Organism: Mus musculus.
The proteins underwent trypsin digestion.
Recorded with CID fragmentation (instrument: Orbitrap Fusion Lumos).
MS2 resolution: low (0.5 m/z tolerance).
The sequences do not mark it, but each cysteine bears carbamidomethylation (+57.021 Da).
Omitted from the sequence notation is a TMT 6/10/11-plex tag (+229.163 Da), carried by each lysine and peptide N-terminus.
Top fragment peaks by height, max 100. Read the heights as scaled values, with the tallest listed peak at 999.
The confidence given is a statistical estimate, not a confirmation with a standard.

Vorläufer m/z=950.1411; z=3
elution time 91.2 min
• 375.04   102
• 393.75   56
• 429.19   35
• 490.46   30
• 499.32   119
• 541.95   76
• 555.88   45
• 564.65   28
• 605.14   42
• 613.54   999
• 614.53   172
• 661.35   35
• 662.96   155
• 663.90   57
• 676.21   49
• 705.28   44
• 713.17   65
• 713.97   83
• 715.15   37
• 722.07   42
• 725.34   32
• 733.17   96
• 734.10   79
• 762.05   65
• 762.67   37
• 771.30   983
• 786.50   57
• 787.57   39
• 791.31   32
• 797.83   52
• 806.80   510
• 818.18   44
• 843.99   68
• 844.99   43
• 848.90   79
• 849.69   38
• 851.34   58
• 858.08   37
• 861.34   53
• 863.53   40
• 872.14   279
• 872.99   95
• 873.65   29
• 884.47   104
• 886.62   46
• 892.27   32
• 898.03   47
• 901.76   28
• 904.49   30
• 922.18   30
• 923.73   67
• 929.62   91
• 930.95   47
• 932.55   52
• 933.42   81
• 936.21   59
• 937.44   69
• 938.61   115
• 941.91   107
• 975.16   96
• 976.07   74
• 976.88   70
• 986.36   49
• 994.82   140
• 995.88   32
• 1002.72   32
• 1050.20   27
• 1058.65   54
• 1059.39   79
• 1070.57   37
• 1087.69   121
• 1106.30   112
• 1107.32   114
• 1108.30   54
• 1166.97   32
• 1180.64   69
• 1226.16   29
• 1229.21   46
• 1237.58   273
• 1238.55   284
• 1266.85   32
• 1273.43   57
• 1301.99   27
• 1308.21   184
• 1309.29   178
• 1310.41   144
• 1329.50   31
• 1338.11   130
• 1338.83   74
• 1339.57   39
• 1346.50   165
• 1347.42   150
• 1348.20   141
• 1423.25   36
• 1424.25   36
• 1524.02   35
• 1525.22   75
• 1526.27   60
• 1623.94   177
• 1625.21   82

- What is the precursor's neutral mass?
  2847.401 Da, where the mass equals 3 times (m/z − 1.00728).

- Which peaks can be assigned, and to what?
  375.04 -> y3 | 676.21 -> y5 | 733.17 -> y6 | 861.34 -> y7 | 975.16 -> y8 | 1106.30 -> y9 | 1308.21 -> y11 | 429.19 -> b2 | 786.50 -> b3 | 499.32 -> b5²⁺ | 613.54 -> b7²⁺ | 662.96 -> b8²⁺ | 771.30 -> b10²⁺ | 806.80 -> b11²⁺ | 872.14 -> b12²⁺ | 937.44 -> b13²⁺ | 994.82 -> b14²⁺ | 1058.65 -> b15²⁺ | 1338.11 -> b20²⁺ | 1237.58 -> b18²⁺ or y10 | 976.07 -> y8+i | 1309.29 -> y11+i

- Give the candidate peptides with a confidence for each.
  {"AQKPNIDVTDAMMNQGWDAER": "very high, 99%"}

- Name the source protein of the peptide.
  Angiotensin-converting enzyme 2 (Ace2, Q8R0I0), residues 286 to 306.

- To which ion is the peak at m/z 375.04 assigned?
  Ion: y3. m/z: 375.04. Corresponds to the last 3 residues (AER), charge 1+.